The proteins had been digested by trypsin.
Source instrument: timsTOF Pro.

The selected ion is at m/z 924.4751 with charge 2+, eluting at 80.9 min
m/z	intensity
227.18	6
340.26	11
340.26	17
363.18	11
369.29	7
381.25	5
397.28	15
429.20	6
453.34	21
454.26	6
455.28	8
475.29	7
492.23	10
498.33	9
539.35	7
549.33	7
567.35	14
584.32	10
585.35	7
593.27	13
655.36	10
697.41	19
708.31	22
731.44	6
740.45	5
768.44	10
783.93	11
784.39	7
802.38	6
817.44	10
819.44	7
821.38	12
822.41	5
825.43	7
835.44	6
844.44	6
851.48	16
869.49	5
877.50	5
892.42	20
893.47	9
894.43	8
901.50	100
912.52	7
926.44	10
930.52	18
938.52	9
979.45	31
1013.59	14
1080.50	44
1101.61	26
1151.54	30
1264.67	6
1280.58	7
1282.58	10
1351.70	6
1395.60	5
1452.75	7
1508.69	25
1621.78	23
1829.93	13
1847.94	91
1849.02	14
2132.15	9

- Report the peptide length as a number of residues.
  The peptide is 17 residues long.

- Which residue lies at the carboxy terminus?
  Lysine [K].

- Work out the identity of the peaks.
  363.18: y3 +SEK; 492.23: y4 +E; 593.27: y5 +T; 708.31: y6 +D; 821.38: y7 +L; 892.42: y8 +A; 979.45: y9 +S; 1080.50: y10 +T; 1151.54: y11 +A; 1280.58: y12 +E; 1395.60: y13 +D; 1508.69: y14 +L; 1621.78: y15 +L; 227.18: b2 +IL; 340.26: b3 +L; 453.34: b4 +L; 697.41: b6 +DE; 768.44: b7 +A; 869.49: b8 +T; 802.38: y15-H2O++; 851.48: b8-H2O; 938.52: b9-H2O; 740.45: a7; 1847.94: precursor; 340.26: internal LLL; 455.28: internal LLLD

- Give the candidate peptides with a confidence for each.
  ILLLDEATSALDTESEK
Chance of being right: 99%

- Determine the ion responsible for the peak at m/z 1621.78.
  m/z 1621.78: y15, the last 15 residues (LLDEATSALDTESEK), charge 1+.

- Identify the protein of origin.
  Bile salt export pump (ABCB11, A0A3Q1M2V4), residues 1243 to 1259 (not unique: other genes encoding it, 2).

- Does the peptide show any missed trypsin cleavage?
  Count: 0.